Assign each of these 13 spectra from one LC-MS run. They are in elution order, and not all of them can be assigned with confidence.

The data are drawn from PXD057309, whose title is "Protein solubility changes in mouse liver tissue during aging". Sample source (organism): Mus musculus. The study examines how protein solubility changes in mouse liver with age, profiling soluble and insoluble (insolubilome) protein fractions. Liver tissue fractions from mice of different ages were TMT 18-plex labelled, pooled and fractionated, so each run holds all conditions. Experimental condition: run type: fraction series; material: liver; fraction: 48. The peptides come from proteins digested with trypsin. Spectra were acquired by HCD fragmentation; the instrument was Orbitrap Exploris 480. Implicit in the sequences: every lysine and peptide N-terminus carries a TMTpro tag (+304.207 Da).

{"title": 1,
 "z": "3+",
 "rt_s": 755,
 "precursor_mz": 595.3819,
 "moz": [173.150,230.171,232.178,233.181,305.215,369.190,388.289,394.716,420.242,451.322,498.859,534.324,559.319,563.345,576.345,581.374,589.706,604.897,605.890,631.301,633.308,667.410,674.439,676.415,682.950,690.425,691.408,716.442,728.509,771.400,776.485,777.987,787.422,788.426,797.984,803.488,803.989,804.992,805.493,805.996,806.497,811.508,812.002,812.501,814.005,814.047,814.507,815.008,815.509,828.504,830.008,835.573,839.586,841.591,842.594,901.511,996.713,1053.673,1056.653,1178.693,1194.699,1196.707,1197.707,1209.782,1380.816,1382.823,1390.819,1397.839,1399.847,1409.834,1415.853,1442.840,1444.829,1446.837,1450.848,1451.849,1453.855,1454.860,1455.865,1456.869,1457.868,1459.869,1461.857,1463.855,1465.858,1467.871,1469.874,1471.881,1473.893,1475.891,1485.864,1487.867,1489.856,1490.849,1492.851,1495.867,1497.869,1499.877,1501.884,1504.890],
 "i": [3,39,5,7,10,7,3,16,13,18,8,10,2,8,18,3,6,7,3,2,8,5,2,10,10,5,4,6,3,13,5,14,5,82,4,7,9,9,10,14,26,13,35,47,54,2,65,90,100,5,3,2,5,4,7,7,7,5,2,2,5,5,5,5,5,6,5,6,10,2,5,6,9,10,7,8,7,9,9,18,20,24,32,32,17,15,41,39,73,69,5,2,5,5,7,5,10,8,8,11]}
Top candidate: DRPDIKK
Match confidence: fairly confident
Molecular formula: C61[13C]21H141N15[15N]6O21 | Observed mass: 1783.124 Da
Peaks accounted for:
  788.426 b4
  576.345 b2
  451.322 y1
  394.716 b4^2+
  771.400 b4-NH3
  420.242 b1
  682.950 y6^2+
  305.215 cleaved tag
  498.859 y3^2+
  604.897 y5^2+
  996.713 y3
  901.511 b5
  589.706 prec-NH3^3+
  667.410 b6^2+
  559.319 b2-NH3
  674.439 y6-NH3^2+

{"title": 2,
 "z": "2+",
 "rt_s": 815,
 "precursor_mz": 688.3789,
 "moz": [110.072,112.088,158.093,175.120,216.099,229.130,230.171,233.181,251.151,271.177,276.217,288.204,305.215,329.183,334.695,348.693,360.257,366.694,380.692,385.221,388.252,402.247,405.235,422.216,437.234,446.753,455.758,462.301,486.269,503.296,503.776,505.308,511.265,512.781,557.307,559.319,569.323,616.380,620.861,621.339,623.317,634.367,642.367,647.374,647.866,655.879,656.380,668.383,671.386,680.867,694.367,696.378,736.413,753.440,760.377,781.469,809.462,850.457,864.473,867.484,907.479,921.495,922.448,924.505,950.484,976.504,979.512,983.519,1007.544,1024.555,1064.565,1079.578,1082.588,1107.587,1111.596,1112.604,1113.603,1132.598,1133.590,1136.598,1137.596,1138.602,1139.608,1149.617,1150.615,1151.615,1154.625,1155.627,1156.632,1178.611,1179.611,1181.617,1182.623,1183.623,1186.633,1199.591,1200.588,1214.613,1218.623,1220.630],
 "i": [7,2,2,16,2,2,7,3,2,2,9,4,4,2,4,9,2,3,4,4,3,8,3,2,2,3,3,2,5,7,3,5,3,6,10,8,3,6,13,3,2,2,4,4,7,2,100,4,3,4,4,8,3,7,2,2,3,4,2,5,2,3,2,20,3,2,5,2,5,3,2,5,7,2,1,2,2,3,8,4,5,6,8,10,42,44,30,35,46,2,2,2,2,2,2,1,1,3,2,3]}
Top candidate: M(+15.99)GNHLTNLR
Match confidence: confident
Molecular formula: C51[13C]7H99N17[15N]2O17S | Observed mass: 1374.743 Da
Peaks accounted for:
  656.380 prec-CH4SO^2+
  924.505 y8
  175.120 y1
  402.247 y3
  559.319 b3-CH4SO
  696.378 b4-CH4SO
  110.072 immonium H
  503.296 y4
  753.440 y6
  616.380 y5
  486.269 y4-NH3
  867.484 y7
  380.692 b4^2+
  385.221 y3-NH3
  850.457 y7-NH3
  305.215 cleaved tag
  288.204 y2
  1024.555 b7-CH4SO
  809.462 b5-CH4SO
  736.413 y6-NH3
  1183.623 b8-H2O
  158.093 y1-NH3
  623.317 b3
  112.088 immonium R-NH3
  271.177 y2-NH3
  760.377 b4
  907.479 y8-NH3
  437.234 b5^2+

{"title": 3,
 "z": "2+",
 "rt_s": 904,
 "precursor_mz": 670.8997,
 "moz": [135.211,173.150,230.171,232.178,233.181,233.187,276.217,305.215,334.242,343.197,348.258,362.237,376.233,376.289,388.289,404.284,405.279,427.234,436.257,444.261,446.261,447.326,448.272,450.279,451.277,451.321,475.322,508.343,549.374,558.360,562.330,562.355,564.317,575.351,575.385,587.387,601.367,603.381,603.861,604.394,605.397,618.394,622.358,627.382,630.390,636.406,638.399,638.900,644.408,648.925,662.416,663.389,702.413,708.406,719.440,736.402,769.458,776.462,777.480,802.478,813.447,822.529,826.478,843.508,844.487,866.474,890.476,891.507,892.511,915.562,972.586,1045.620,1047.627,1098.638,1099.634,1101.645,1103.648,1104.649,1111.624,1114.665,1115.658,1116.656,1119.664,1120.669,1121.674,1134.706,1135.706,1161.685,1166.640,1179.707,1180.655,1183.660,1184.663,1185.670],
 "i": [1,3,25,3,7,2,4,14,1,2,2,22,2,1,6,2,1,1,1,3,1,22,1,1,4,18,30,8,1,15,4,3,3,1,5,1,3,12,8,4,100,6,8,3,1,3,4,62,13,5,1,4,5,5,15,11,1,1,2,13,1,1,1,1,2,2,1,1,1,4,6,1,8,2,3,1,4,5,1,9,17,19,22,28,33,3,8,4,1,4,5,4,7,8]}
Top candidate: GLM(+15.99)NPGK
Match confidence: confident
Molecular formula: C46[13C]14H103N11[15N]4O16S | Observed mass: 1339.785 Da
Peaks accounted for:
  605.397 y3
  638.900 prec-CH4SO^2+
  475.322 b2
  362.237 b1
  447.326 a2
  451.321 y1
  558.360 b3-CH4SO
  719.440 y4
  305.215 cleaved tag
  802.478 y5-CH4SO
  736.402 b4
  622.358 b3
  508.343 y2
  708.406 a4
  702.413 y4-NH3
  915.562 y6-CH4SO
  866.474 y5
  769.458 b5-CH4SO
  334.242 a1
  826.478 b6-CH4SO
  587.387 y3-H2O
  890.476 b6

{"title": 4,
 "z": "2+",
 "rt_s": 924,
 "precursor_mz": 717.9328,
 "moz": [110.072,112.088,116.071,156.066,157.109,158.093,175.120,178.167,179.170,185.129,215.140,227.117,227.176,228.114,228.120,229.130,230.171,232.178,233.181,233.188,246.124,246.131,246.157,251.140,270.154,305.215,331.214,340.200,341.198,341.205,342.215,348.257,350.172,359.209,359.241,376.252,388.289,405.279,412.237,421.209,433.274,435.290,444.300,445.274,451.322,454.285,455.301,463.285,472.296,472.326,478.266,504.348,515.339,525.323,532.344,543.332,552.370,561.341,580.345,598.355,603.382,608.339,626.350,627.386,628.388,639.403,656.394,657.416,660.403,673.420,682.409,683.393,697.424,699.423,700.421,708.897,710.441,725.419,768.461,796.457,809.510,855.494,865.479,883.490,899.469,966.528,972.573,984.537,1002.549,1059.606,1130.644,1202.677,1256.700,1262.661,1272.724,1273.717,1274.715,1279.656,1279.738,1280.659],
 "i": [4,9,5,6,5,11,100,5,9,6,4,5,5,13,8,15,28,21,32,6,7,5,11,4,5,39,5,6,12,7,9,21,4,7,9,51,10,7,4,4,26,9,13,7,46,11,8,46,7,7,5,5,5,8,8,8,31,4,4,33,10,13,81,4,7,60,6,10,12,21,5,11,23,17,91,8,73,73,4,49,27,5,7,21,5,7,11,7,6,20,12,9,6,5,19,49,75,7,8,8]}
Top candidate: ASYVASTK
Match confidence: confident
Molecular formula: C52[13C]14H109N11[15N]4O19 | Observed mass: 1433.851 Da
Peaks accounted for:
  626.350 b3
  725.419 b4
  710.441 y4
  639.403 y3
  376.252 b1
  796.457 b5
  463.285 b2
  451.322 y1
  305.215 cleaved tag
  598.355 a3
  552.370 y2
  809.510 y5
  697.424 a4
  348.257 a1
  883.490 b6
  1059.606 y7
  608.339 b3-H2O
  972.573 y6
  435.290 a2
  865.479 b6-H2O
  966.528 b7-H2O
  984.537 b7
  445.274 b2-H2O
  855.494 a6
  421.209 internal SYVA
  768.461 a5
  350.172 internal SYV

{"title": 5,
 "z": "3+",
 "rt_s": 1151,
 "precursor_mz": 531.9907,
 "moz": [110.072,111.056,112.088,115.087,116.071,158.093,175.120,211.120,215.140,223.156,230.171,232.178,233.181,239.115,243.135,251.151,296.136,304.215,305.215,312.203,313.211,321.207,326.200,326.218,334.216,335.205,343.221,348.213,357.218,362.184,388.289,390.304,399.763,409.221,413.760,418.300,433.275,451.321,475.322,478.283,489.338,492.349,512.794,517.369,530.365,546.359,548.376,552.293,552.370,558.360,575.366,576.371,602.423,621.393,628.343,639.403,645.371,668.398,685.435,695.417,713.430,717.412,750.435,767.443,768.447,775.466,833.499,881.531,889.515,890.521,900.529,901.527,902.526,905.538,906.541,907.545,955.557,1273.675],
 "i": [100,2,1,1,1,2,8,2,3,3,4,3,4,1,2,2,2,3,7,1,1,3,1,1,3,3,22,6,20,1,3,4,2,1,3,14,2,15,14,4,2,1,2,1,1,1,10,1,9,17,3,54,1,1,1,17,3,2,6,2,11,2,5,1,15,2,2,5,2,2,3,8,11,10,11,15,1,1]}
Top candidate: IGTHLESTK
Match confidence: confident
Molecular formula: C58[13C]14H122N14[15N]4O21 | Observed mass: 1592.950 Da
Peaks accounted for:
  110.072 immonium H
  576.371 b3
  357.218 b4^2+
  558.360 b3-H2O
  639.403 y3
  768.447 y4
  451.321 y1
  418.300 b1
  475.322 b2
  713.430 b4
  548.376 a3
  552.370 y2
  305.215 cleaved tag
  348.213 b4-H2O^2+
  685.435 a4
  750.435 y4-H2O
  881.531 y5
  390.304 a1
  478.283 b6^2+
  223.156 internal HL-CO
  215.140 internal LE-CO
  413.760 b5^2+
  296.136 internal GTH
  251.151 internal HL
  211.120 internal TH-CO
  243.135 internal LE
  512.794 b7-H2O^2+
  695.417 b4-H2O
  239.115 internal TH
  621.393 y3-H2O
  955.557 b6
  409.221 internal GTHL

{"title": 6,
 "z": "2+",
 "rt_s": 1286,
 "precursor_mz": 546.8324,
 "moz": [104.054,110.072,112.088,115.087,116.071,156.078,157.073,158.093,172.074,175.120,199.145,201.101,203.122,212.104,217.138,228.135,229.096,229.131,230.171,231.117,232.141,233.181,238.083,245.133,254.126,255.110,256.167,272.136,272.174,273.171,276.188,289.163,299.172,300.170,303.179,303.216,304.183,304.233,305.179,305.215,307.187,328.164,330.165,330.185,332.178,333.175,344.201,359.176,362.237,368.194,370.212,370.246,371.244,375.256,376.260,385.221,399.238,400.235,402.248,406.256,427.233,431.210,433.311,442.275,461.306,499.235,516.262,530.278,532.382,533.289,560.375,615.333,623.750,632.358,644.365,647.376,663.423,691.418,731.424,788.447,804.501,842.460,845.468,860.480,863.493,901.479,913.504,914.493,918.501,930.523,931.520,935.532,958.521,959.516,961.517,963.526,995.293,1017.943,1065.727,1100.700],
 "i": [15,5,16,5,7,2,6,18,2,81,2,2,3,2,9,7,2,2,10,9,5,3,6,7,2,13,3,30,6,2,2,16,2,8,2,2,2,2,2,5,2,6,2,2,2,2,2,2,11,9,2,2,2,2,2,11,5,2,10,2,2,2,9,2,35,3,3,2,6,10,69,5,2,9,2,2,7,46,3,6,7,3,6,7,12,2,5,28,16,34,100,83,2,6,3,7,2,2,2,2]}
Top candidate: GVVMLNR
Match confidence: confident
Molecular formula: C41[13C]7H86N12[15N]2O12S | Observed mass: 1091.650 Da
Peaks accounted for:
  175.120 y1
  560.375 b3
  691.418 b4
  461.306 b2
  272.136 y2-NH3
  158.093 y1-NH3
  289.163 y2
  112.088 immonium R-NH3
  104.054 immonium M
  362.237 b1
  385.221 y3-NH3
  402.248 y3
  533.289 y4
  433.311 a2
  217.138 internal ML-CO
  632.358 y5
  231.117 internal VM
  245.133 internal ML
  228.135 internal LN
  804.501 b5
  663.423 a4
  532.382 a3
  305.215 cleaved tag
  615.333 y5-NH3
  516.262 y4-NH3
  203.122 internal VM-CO
  731.424 y6
  330.185 internal VVM
  199.145 internal VV
  359.176 internal MLN
  344.201 internal VML

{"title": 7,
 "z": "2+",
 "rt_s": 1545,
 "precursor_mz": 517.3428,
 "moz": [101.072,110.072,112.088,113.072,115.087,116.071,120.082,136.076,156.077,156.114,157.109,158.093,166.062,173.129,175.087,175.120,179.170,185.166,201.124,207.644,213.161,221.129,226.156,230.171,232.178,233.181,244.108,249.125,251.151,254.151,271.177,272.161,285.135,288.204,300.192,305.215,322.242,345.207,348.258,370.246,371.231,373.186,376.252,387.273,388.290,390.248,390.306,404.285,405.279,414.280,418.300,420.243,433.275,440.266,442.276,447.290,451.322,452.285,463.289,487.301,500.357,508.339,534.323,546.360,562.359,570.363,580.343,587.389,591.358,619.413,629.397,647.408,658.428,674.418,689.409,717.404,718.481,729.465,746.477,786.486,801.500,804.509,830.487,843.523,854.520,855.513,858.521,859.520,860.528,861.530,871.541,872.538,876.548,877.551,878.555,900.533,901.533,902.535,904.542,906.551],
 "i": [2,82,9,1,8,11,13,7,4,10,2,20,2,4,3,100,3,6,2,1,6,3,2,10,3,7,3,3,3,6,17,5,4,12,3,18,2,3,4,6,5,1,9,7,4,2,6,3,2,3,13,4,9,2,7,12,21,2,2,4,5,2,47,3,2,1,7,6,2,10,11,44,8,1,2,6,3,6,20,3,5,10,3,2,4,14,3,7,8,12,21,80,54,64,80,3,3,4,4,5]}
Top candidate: AASIVLR
Match confidence: confident
Molecular formula: C40[13C]7H85N11[15N]2O12 | Observed mass: 1032.671 Da
Peaks accounted for:
  175.120 y1
  534.323 b3
  647.408 b4
  746.477 b5
  158.093 y1-NH3
  305.215 cleaved tag
  271.177 y2-NH3
  447.290 b2
  288.204 y2
  629.397 b4-H2O
  619.413 a4
  376.252 b1
  112.088 immonium R-NH3
  658.428 y6
  387.273 y3
  254.151 internal ASI-H2O
  587.389 y5
  370.246 y3-NH3
  371.231 internal ASIV
  272.161 internal ASI
  500.357 y4
  348.258 a1
  300.192 internal SIV
  718.481 a5
  508.339 prec-H2O^2+
  157.109 y1-H2O
  570.363 y5-NH3

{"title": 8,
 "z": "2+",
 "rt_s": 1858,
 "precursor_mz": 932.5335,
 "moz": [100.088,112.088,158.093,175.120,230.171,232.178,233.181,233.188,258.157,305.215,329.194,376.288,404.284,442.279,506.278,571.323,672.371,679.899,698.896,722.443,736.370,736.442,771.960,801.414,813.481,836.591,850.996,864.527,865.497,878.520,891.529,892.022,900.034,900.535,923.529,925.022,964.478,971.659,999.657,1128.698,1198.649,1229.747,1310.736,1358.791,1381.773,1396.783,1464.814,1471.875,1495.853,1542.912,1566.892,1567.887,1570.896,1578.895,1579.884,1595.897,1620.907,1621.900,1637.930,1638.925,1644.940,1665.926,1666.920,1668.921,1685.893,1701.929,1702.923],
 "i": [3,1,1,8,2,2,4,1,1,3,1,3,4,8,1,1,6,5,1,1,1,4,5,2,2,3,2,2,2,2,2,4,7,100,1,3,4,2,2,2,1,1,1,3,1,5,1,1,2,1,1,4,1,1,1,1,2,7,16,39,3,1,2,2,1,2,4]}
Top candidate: VKYETELAM(+15.99)R
Match confidence: confident
Molecular formula: C70[13C]14H140N16[15N]4O24S | Observed mass: 1863.052 Da
Peaks accounted for:
  900.535 prec-CH4SO^2+
  442.279 y4-CH4SO
  175.120 y1
  672.371 y6-CH4SO
  679.899 b6^2+
  1396.783 y9-CH4SO
  771.960 b8^2+
  736.442 b7^2+
  964.478 y8-CH4SO
  404.284 b1
  1358.791 b6
  836.591 b2
  305.215 cleaved tag
  376.288 a1
  971.659 a3
  1128.698 b4
  999.657 b3
  801.414 y7-CH4SO
  1471.875 b7
  506.278 y4
  158.093 y1-NH3
  329.194 y3-CH4SO
  112.088 immonium R-NH3
  1542.912 b8
  923.529 prec-H2O^2+
  258.157 y2-CH4SO
  736.370 y6
  1229.747 b5
  571.323 y5-CH4SO

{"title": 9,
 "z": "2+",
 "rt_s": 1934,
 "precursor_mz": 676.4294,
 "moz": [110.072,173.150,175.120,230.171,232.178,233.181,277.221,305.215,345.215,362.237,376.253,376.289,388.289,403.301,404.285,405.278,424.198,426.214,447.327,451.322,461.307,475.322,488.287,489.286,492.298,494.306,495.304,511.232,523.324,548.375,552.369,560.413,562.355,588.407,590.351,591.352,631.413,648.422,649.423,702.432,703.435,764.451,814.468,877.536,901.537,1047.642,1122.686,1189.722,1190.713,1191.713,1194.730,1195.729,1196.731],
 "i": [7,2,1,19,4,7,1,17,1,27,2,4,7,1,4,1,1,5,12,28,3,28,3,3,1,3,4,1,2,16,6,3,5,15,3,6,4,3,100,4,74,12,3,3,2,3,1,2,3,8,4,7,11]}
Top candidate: GIIDPTK
Match confidence: tentative
Could also be: GLLDPTK, tentative
These differ only by I and L, which have the same mass.
Observed mass: 1350.844 Da
Peaks accounted for (best match):
  649.423 y3
  703.435 b4
  475.322 b2
  451.322 y1
  362.237 b1
  305.215 cleaved tag
  588.407 b3
  447.327 a2
  764.451 y4
  552.369 y2
  631.413 y3-H2O
  877.536 y5
  560.413 a3
  901.537 b6

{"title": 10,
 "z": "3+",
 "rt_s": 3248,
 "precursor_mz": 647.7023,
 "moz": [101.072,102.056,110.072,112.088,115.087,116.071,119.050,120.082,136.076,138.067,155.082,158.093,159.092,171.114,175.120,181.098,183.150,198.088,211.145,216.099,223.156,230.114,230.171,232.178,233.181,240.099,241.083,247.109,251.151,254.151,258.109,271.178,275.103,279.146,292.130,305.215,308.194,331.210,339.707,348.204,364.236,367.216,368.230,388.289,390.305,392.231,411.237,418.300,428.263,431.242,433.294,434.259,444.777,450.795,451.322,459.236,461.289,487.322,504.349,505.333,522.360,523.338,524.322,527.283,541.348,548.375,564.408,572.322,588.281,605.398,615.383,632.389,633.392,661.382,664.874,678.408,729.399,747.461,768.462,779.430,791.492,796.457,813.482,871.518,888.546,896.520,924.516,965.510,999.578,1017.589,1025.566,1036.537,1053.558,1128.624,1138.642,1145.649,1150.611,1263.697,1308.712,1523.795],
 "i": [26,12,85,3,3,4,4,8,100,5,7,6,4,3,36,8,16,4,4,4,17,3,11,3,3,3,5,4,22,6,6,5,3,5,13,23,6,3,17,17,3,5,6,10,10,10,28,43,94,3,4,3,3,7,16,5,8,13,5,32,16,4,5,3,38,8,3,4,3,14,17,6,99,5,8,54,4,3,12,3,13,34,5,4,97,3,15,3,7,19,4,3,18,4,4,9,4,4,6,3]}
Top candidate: LSQYQEPIHLPGVR
Match confidence: confident
Molecular formula: C82[13C]7H142N22[15N]2O24 | Observed mass: 1940.085 Da
Peaks accounted for:
  136.076 immonium Y
  633.392 b3
  888.546 y8
  428.263 y4
  110.072 immonium H
  678.408 y6
  418.300 b1
  541.348 y5
  175.120 y1
  796.457 b4
  505.333 b2
  411.237 y4-NH3
  101.072 immonium Q
  305.215 cleaved tag
  251.151 internal IH
  1017.589 y9
  1053.558 b6
  615.383 b3-H2O
  339.707 y6^2+
  223.156 internal IH-CO
  348.204 internal PIH
  183.150 internal PI-CO
  924.516 b5
  605.398 a3
  791.492 y7
  292.130 internal QY
  487.322 b2-H2O
  768.462 a4
  102.056 immonium E
  390.305 a1
  1145.649 y10
  461.289 internal PIHL
  999.578 y9-H2O
  155.082 internal PG
  158.093 y1-NH3
  254.151 internal PGV
  1308.712 y11
  258.109 internal QE
  271.178 y5^2+
  524.322 y5-NH3
  661.382 y6-NH3
  1025.566 a6
  216.099 internal SQ
  1128.624 y10-NH3
  1150.611 b7
  198.088 internal SQ-H2O
  1263.697 b8
  211.145 internal PI
  871.518 y8-NH3
  331.210 y3
  1036.537 b6-NH3
  364.236 internal IHL
  240.099 internal QE-H2O
  896.520 a5
  230.114 internal QE-CO
  779.430 b4-NH3
  1523.795 y13
  444.777 y8^2+
  112.088 immonium R-NH3

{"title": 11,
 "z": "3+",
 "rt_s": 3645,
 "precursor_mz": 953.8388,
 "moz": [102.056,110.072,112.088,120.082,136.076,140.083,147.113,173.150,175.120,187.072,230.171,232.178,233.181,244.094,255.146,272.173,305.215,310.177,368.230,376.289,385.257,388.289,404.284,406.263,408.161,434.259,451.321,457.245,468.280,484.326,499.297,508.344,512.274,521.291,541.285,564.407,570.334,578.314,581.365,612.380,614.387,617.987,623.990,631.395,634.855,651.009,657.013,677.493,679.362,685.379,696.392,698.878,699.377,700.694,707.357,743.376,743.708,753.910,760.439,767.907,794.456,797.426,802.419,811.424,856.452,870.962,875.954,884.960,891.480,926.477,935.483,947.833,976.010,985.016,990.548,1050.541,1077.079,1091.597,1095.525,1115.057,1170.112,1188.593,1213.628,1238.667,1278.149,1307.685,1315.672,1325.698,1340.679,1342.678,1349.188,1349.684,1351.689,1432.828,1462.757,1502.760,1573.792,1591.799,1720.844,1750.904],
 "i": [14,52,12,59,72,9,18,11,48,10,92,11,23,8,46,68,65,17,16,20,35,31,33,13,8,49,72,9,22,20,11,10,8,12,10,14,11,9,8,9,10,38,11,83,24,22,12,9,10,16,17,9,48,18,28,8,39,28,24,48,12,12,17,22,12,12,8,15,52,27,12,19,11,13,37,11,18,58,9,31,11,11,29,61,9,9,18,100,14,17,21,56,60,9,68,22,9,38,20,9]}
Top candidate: ESGEKEEHSFTVMEFVLPR
Match confidence: confident
Molecular formula: C115[13C]14H201N27[15N]4O39S | Observed mass: 2858.495 Da
Peaks accounted for:
  1325.698 y11
  631.395 y5
  1462.757 y12
  272.173 y2
  305.215 cleaved tag
  1238.667 y10
  120.082 immonium F
  1091.597 y9
  110.072 immonium H
  891.480 y7
  434.259 b1
  767.907 b8^2+
  175.120 y1
  699.377 b7^2+
  255.146 y2-NH3
  1591.799 y13
  990.548 y8
  385.257 y3
  1115.057 b14^2+
  1213.628 y18^2+
  707.357 b4
  926.477 b11-H2O^2+
  634.855 b6^2+
  760.439 y6
  811.424 b9^2+
  1720.844 y14
  484.326 y4
  947.833 prec-H2O^3+
  1077.079 y15^2+
  802.419 b9-H2O^2+
  368.230 y3-NH3
  884.960 b10^2+
  102.056 immonium E
  985.016 b12^2+
  406.263 a1
  935.483 b11^2+
  521.291 b2
  112.088 immonium R-NH3
  1170.112 y17^2+
  570.334 b5^2+
  1050.541 b13^2+
  1188.593 b15^2+
  976.010 b12-H2O^2+
  679.362 a4
  187.072 internal GE
  1307.685 y11-H2O
  578.314 b3
  1750.904 b10-H2O
  1573.792 y13-H2O
  408.161 internal MEF
  875.954 b10-H2O^2+

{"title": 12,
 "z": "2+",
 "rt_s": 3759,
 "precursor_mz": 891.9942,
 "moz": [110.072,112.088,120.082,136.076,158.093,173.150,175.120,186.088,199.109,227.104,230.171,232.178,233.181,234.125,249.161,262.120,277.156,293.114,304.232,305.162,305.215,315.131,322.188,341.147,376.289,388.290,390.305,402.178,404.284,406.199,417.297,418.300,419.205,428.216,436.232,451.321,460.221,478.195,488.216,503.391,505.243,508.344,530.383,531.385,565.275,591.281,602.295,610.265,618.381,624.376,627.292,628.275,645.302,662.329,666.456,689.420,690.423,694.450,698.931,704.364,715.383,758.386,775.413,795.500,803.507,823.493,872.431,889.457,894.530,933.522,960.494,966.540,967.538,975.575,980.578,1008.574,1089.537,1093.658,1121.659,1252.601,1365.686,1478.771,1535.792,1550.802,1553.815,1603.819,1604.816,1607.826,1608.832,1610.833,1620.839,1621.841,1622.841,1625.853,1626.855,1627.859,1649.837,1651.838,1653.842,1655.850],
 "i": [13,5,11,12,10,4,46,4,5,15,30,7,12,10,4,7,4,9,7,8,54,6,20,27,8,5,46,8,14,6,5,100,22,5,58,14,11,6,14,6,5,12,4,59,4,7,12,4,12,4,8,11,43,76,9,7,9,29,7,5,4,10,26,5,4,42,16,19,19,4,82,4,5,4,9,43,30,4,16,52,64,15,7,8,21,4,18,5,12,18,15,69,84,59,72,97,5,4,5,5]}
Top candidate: LLYEANLPENFR
Match confidence: confident
Molecular formula: C76[13C]7H128N18[15N]2O23 | Observed mass: 1781.974 Da
Peaks accounted for:
  418.300 b1
  960.494 y8
  662.329 y5
  1365.686 y11
  531.385 b2
  436.232 y3
  305.215 cleaved tag
  1252.601 y10
  175.120 y1
  390.305 a1
  645.302 y5-NH3
  1008.574 b6
  823.493 b4
  1089.537 y9
  694.450 b3
  341.147 internal PEN
  775.413 y6
  419.205 y3-NH3
  322.188 y2
  894.530 b5
  889.457 y7
  872.431 y7-NH3
  1121.659 b7
  227.104 internal PE
  488.216 internal PENF
  136.076 immonium Y
  120.082 immonium F
  234.125 internal NF-CO
  758.386 y6-NH3
  158.093 y1-NH3
  666.456 a3
  980.578 a6
  293.114 internal YE
  305.162 y2-NH3
  262.120 internal NF
  406.199 internal LYE
  315.131 internal EAN
  478.195 internal YEAN
  503.391 a2
  795.500 a4
  199.109 internal PE-CO
  112.088 immonium R-NH3
  428.216 internal EANL
  249.161 internal LY-CO
  1093.658 a7
  186.088 internal AN
  565.275 y4
  277.156 internal LY

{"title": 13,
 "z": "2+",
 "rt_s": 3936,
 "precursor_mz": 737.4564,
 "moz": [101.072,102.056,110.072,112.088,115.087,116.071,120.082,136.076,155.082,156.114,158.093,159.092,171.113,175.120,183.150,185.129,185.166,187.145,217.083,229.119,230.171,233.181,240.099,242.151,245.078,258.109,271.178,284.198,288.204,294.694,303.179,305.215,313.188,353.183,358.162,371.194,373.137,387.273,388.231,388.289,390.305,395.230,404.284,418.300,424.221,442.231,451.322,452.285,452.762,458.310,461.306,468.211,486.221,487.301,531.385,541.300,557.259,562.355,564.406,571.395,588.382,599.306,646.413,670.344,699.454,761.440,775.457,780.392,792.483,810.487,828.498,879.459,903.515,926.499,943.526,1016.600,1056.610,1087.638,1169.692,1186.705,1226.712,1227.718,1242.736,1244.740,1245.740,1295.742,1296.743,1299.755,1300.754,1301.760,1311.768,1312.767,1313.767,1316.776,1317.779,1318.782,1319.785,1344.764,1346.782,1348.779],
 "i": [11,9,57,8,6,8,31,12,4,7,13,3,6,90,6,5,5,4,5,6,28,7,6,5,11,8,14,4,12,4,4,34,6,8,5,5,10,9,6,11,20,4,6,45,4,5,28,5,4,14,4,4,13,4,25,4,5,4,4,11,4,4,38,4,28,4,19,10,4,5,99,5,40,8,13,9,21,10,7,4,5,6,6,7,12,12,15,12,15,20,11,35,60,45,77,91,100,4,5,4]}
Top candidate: LLDEQLAVLR
Match confidence: confident
Molecular formula: C60[13C]7H117N15[15N]2O19 | Observed mass: 1472.898 Da
Peaks accounted for:
  828.498 y7
  175.120 y1
  418.300 b1
  903.515 b5
  646.413 b3
  305.215 cleaved tag
  699.454 y6
  531.385 b2
  1056.610 y9
  390.305 a1
  775.457 b4
  458.310 y4
  271.178 y2-NH3
  943.526 y8
  158.093 y1-NH3
  486.221 internal LDEQ
  288.204 y2
  101.072 immonium Q
  571.395 y5
  1087.638 b7
  373.137 internal DEQ
  102.056 immonium E
  1016.600 b6
  387.273 y3
  112.088 immonium R-NH3
  926.499 y8-NH3
  353.183 internal EQL-H2O
  313.188 internal QLA
  442.231 internal EQLA
  371.194 internal EQL
  810.487 y7-H2O
  358.162 internal LDE
  284.198 internal LAV
  1186.705 b8